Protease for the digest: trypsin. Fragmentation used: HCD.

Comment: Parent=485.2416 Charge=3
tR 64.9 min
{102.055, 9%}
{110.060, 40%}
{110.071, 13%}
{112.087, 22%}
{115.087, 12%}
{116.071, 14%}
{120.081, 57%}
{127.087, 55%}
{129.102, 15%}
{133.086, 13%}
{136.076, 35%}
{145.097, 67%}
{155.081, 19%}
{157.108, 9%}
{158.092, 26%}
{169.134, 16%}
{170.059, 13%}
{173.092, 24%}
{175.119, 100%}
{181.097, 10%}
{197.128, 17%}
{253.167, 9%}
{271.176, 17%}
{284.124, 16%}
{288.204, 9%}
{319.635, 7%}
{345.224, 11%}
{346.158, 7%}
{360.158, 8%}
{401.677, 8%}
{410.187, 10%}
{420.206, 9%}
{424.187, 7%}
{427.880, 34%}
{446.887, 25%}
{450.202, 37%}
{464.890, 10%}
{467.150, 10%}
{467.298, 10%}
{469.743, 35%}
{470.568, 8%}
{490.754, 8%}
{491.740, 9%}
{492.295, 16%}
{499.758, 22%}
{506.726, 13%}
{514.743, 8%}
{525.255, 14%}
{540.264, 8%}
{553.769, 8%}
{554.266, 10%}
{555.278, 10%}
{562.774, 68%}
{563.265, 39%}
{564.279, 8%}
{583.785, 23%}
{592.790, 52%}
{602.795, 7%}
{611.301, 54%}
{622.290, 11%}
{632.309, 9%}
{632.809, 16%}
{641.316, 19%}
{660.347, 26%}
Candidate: ATPGEVLANAFGLR, carrying a calcium ion in place of two protons (+37.947 Da) at an undetermined site
ID confidence: strong, 90%
Fragment ions: 112.087 R-NH3 immonium, 120.081 F immonium, 145.097 a2, 155.081 b2-H2O, 157.108 y1-H2O, 158.092 y1-NH3, 173.092 b2, 175.119 y1, 271.176 y2-NH3, 288.204 y2, 345.224 y3, 427.880 y12³⁺, 492.295 y4, 555.278 y10-H2O²⁺, 564.279 y10²⁺, 583.785 y11-H2O²⁺, 592.790 y11²⁺, 632.309 y12-H2O²⁺, 632.809 y12-NH3²⁺, 641.316 y12²⁺, 660.347 y6-NH3